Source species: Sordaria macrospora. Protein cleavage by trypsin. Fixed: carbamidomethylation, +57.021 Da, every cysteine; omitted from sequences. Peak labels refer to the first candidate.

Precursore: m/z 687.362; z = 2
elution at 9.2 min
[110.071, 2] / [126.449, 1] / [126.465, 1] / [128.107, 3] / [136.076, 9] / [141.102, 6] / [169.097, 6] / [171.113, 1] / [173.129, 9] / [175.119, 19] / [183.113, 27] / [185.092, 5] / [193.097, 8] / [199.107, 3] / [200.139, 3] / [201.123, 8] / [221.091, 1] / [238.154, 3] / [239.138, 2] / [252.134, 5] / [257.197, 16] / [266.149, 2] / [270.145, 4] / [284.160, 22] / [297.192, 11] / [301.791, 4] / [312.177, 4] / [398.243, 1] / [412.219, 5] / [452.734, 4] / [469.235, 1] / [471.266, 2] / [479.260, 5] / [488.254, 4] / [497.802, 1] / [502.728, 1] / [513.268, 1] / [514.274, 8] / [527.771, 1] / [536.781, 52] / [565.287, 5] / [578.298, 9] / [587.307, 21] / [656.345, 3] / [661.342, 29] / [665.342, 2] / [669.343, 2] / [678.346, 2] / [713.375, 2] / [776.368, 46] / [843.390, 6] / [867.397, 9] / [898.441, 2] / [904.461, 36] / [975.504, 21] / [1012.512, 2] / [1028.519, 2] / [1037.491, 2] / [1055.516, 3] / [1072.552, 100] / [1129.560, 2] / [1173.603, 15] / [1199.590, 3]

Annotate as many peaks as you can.
y1 at 175.119, y2 at 312.177, y4 at 514.274, y5 at 661.342, y6 at 776.368, y7 at 904.461, y7²⁺ at 452.734, y8 at 975.504, y8²⁺ at 488.254, y9 at 1072.552, y9²⁺ at 536.781, y10 at 1173.603, y10²⁺ at 587.307, b2 at 201.123, b7 at 713.375, b11 at 1199.590, y9-NH3 at 1055.516, y9-H2O²⁺ at 527.771, y10-H2O²⁺ at 578.298, b2-H2O at 183.113, b3-H2O at 284.160, a2 at 173.129, internal PA-CO at 141.102, internal PA at 169.097, internal TP-CO at 171.113, internal TP at 199.107, internal AK at 200.139, internal TPA-H2O at 252.134, internal TPA at 270.145, internal PAK at 297.192, internal TPAK at 398.243, internal PAKD at 412.219, imm. H at 110.071

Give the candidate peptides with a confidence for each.
VTTPAKDFTTHR
Certainty: secure